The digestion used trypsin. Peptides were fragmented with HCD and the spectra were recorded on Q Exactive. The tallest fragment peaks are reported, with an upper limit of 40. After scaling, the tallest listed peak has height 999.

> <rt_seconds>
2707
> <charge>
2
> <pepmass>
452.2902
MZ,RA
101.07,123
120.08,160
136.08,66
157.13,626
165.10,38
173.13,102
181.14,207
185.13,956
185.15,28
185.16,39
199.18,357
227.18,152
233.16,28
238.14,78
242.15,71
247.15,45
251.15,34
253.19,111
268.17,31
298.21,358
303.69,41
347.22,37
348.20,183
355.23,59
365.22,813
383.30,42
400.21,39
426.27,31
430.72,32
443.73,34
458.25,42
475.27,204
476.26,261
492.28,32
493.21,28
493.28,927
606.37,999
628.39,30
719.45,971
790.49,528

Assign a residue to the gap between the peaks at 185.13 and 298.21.
The residue matching the gap of 113.08 is leucine or isoleucine (L/I), residue mass 113.08.

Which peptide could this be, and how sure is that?
LALIQPSR(+6), probability 99%

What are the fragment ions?
101.07 Q immonium
157.13 a2+
181.14 y1+
185.13 b2+
199.18 internal LI-CO
227.18 internal LI
238.14 y4-H2O++
242.15 internal IQ
247.15 y4++
251.15 y2-NH3+
268.17 y2+
298.21 b3+
303.69 y5++
347.22 y3-H2O+
348.20 y3-NH3+
355.23 internal LIQ
365.22 y3+
426.27 internal ALIQ
475.27 y4-H2O+
476.26 y4-NH3+
493.28 y4+
606.37 y5+
719.45 y6+
790.49 y7+

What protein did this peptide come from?
Phosphoserine phosphatase (PSPH, P78330), residues 66 to 73.

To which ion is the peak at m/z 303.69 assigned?
m/z 303.69: y5++, the last 5 residues (IQPSR), charge 2+.

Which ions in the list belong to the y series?
y1, y2, y3, y4, y5, y6 and y7.

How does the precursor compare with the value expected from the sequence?
That is an error of +1.5 ppm, since the calculated m/z is 452.2895.